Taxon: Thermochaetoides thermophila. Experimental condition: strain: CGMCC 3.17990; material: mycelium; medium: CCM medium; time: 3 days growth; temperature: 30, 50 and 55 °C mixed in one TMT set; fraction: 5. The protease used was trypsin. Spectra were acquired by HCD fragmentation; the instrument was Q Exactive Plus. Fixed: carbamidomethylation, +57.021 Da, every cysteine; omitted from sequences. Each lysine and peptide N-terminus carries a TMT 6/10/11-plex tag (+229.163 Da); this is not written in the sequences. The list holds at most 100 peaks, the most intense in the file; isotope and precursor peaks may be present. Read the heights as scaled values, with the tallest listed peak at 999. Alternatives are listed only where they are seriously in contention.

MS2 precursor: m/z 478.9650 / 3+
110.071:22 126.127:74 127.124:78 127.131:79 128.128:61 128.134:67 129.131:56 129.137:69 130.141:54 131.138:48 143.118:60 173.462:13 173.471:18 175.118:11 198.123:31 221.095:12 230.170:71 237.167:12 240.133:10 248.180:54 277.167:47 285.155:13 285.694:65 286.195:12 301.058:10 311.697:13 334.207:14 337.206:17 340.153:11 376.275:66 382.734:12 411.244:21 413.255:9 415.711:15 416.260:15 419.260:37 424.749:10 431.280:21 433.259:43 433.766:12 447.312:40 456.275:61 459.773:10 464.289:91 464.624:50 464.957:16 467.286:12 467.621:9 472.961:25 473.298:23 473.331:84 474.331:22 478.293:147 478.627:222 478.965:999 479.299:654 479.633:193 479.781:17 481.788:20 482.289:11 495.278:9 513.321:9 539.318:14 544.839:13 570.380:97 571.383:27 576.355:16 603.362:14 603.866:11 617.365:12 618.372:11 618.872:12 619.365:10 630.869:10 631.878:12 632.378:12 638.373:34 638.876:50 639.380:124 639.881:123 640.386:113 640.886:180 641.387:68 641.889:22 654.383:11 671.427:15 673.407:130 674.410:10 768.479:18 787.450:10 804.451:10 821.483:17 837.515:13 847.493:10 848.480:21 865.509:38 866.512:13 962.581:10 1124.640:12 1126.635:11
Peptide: SRPPPTPPK
Certainty: 0.99
Calculated mass: 1433.8760 Da
Error: -2.0 ppm
Protein: 1-phosphatidylinositol-4-phosphate 5-kinase (CTHT_0016710, G0S2C1)
Position in protein: 880-888
Neutral mass: 1433.873 Da
Residues the ladder does not order: S1-R2
Peak labels:
y1	376.275
y2	473.331
y2²⁺	237.167
y3	570.380
y3²⁺	285.694
y4	671.427
y5	768.479
y7	962.581
b4²⁺	334.207
b5²⁺	382.734
b6	865.509
b6²⁺	433.259
b7²⁺	481.788
b2-NH3	456.275
b3-NH3²⁺	277.167
b6-H2O	847.493
b6-NH3	848.480
b6-NH3²⁺	424.749
a6	837.515
p-H2O³⁺	472.961
p³⁺	478.965
tag ion	230.170
reporter ion	126.127
reporter ion	127.124
reporter ion	127.131
reporter ion	128.128
reporter ion	128.134
reporter ion	129.131
reporter ion	129.137
reporter ion	130.141
reporter ion	131.138
y3²⁺ isotope	286.195
p-H2O³⁺ isotope	473.298
y2 isotope	474.331
p³⁺ isotope	479.299
p³⁺ 2nd isotope	479.633
b7²⁺ isotope	482.289
y3 isotope	571.383
b6 isotope	866.512